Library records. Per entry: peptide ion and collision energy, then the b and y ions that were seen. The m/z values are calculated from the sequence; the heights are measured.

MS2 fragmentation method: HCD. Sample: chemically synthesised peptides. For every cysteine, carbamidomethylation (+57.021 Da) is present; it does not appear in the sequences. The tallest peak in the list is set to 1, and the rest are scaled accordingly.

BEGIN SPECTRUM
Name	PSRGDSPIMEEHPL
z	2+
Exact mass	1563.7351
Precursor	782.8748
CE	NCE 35
peak_mz	Intensity	annotation
185.092	0.032	b2
229.155	1.000	y2
341.193	0.050	b3
349.167	0.112	b7 2+
366.214	0.050	y3
405.709	0.125	b8 2+
471.229	0.100	b9 2+
513.242	0.289	b5
535.750	0.082	b10 2+
600.272	0.137	b11 2+
600.274	0.137	b6
668.801	0.090	b12 2+
810.410	0.300	b8
941.451	0.180	b9
965.476	0.036	y8
1070.494	0.337	b10
1199.536	0.687	b11
1336.595	0.204	b12
END SPECTRUM

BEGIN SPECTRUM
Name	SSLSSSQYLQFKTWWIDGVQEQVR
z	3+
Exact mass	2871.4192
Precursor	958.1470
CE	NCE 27
peak_mz	Intensity	annotation
175.071	0.119	b2
175.119	0.118	y1
274.187	0.044	y2
288.155	0.116	b3
375.187	0.166	b4
402.246	0.086	y3
462.219	0.035	b5
522.278	0.044	y9 2+
531.289	0.132	y4
549.251	0.021	b6
615.317	0.067	y10 2+
659.347	0.341	y5
677.310	0.066	b7
678.843	0.013	b12 2+
708.357	0.028	y11 2+
729.367	0.029	b13 2+
758.416	0.102	y6
815.437	0.715	y7
822.928	0.195	y13 2+
840.373	0.080	b8
896.462	0.165	y14 2+
915.446	0.054	b15 2+
930.464	1.000	y8
953.457	0.057	b9
960.492	0.169	y15 2+
971.989	0.021	b16 2+
1017.034	0.219	y16 2+
1043.548	0.610	y9
1081.516	0.056	b10
1098.565	0.224	y17 2+
1162.595	0.102	y18 2+
1171.576	0.020	b20 2+
1206.111	0.185	y19 2+
1228.584	0.062	b11
1229.627	0.480	y10
1249.627	0.240	y20 2+
1293.143	0.303	y21 2+
1349.661	0.056	b23 2+
1349.685	0.056	y22 2+
1356.679	0.039	b12
1415.707	0.117	y11
1457.727	0.080	b13
1516.754	0.140	y12
1643.806	0.042	b14
1644.849	0.068	y13
END SPECTRUM

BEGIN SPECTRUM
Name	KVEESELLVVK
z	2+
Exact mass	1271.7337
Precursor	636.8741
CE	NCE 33
peak_mz	Intensity	annotation
147.113	0.905	y1
228.171	0.390	b2
246.181	1.000	y2
345.250	0.454	y3
351.669	0.007	b6 2+
357.213	0.139	b3
408.211	0.048	b7 2+
458.334	0.265	y4
464.753	0.047	b8 2+
486.256	0.098	b4
571.418	0.176	y5
573.288	0.066	b5
700.460	0.070	y6
702.330	0.362	b6
787.492	0.215	y7
815.415	0.748	b7
916.535	0.236	y8
928.499	0.801	b8
1027.567	0.484	b9
1045.578	0.744	y9
1126.635	0.067	b10
1144.646	0.343	y10
END SPECTRUM

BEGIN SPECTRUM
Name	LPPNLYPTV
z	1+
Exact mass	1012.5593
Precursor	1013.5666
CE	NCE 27
peak_mz	Intensity	annotation
211.144	0.075	b2
219.134	0.008	y2
308.197	0.012	b3
316.187	0.089	y3
422.240	0.245	b4
479.250	0.106	y4
535.324	0.233	b5
592.334	0.004	y5
698.387	1.000	b6
795.440	0.027	b7
803.430	0.066	y7
896.488	0.022	b8
900.483	0.357	y8
END SPECTRUM

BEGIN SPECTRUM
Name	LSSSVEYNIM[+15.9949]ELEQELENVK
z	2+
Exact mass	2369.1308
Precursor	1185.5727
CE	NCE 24
peak_mz	Intensity	annotation
147.113	0.156	y1
246.181	0.200	y2
288.155	0.064	b3
360.224	0.437	y3
375.187	0.075	b4
474.256	0.196	b5
489.267	0.507	y4
602.351	0.430	y5
603.298	0.243	b6
731.393	0.310	y6
766.362	0.202	b7
859.452	0.457	y7
880.405	0.239	b8
884.427	0.126	y14 2+
988.495	0.681	y8
993.489	0.345	b9
998.483	0.106	y16 2+
1085.515	0.131	y18 2+
1101.579	0.393	y9
1140.524	0.069	b10
1230.621	0.445	y10
1269.567	0.123	b11
1377.657	1.000	y11
1382.651	0.130	b12
1490.741	0.379	y12
1511.693	0.064	b13
1604.784	0.728	y13
1767.847	0.611	y14
1896.890	0.361	y15
END SPECTRUM

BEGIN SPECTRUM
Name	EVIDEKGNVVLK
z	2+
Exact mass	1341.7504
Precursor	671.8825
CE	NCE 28
peak_mz	Intensity	annotation
147.113	0.424	y1
229.118	0.708	b2
260.197	0.469	y2
342.202	0.074	b3
359.265	0.118	y3
443.771	0.119	y8 2+
457.229	0.110	b4
458.334	0.040	y4
492.753	0.047	b9 2+
501.285	0.276	y9 2+
557.827	1.000	y10 2+
572.377	0.050	y5
586.272	0.084	b5
607.361	0.161	y11 2+
629.398	0.502	y6
714.367	0.050	b6
757.493	0.352	y7
885.431	0.095	b8
886.536	0.371	y8
984.500	0.312	b9
1001.563	0.915	y9
1083.568	0.225	b10
1114.647	0.567	y10
1196.652	0.112	b11
END SPECTRUM

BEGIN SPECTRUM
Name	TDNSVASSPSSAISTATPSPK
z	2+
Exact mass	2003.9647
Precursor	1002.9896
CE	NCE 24
peak_mz	Intensity	annotation
244.166	0.044	y2
331.125	0.052	b3
418.157	0.103	b4
428.250	0.176	y4
517.225	0.146	b5
529.298	0.116	y5
588.262	0.082	b6
600.335	0.050	y6
675.294	0.079	b7
701.383	0.040	y7
762.326	0.135	b8
788.415	0.149	y8
794.415	0.025	y17 2+
894.952	0.030	y19 2+
901.499	0.080	y9
946.411	0.027	b10
972.536	0.036	y10
1059.568	0.034	y11
1104.480	0.026	b12
1146.600	0.027	y12
1217.564	0.031	b13
1243.653	1.000	y13
1330.685	0.423	y14
1417.717	0.452	y15
1476.681	0.029	b16
1488.754	0.684	y16
1577.729	0.033	b17
1587.822	0.058	y17
END SPECTRUM